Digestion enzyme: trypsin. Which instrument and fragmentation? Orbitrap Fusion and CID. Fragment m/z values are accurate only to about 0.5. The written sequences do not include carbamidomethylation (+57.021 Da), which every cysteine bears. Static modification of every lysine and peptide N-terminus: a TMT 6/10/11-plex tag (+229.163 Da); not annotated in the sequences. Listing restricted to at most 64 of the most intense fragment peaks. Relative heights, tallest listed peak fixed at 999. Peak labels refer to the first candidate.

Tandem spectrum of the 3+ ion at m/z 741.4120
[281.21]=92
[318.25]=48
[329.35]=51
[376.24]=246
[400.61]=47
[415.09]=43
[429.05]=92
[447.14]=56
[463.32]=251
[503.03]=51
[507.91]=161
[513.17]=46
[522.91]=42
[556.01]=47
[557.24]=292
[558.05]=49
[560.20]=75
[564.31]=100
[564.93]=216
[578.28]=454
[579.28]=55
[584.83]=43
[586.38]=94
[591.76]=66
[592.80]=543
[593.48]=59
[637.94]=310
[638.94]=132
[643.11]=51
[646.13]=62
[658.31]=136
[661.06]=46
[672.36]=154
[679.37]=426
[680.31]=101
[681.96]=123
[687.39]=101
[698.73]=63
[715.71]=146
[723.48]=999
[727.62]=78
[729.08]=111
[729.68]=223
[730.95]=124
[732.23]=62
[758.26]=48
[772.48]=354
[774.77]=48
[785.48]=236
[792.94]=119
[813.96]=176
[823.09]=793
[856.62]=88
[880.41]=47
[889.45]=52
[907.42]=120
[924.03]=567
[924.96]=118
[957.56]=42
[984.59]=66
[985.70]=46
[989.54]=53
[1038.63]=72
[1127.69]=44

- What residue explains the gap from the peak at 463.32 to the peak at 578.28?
  The spacing comes out at 114.96. That corresponds to aspartate (D), residue mass 115.03.

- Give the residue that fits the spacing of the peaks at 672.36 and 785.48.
  The peaks are 113.12 apart, matching leucine or isoleucine (L/I) with residue mass 113.08.

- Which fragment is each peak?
  329.35 b1; 376.24 y1; 463.32 y2; 557.24 b8(2+); 560.20 y3-18; 578.28 y3; 579.28 y3 M+1; 592.80 b9(2+); 658.31 b10(2+); 672.36 b4; 679.37 y4; 680.31 y4 M+1; 715.71 b11(2+); 772.48 b12(2+); 785.48 b5; 813.96 b13-18(2+); 823.09 b13(2+); 856.62 b6; 880.41 b14(2+); 907.42 y6; 924.03 b15(2+); 984.59 b7; 985.70 b7 M+1; 1038.63 y7

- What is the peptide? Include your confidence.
  VVMLLAQEAMDLTDSK
Estimated confidence: high
Alternative assignments: -

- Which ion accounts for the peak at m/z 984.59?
  Peak m/z 984.59 -> b7: the first 7 residues (VVMLLAQ), charge 1+.

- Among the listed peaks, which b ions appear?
  b1, b4, b5, b6, b7, b8, b9, b10, b11, b12, b13, b14 and b15.

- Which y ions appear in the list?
  y1, y2, y3, y4, y6 and y7.